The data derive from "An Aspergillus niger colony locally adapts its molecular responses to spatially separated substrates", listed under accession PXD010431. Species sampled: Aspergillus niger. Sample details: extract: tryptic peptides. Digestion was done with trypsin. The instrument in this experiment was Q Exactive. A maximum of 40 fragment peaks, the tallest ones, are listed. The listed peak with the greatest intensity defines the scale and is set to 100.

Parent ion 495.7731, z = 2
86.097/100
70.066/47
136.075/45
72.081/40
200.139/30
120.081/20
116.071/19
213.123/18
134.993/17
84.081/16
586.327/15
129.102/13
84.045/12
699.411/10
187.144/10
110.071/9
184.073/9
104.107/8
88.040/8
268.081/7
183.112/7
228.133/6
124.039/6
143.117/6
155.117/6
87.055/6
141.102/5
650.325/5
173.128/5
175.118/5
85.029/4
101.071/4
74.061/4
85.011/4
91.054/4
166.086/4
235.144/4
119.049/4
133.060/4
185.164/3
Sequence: unassigned
Neutral mass: 989.532 Da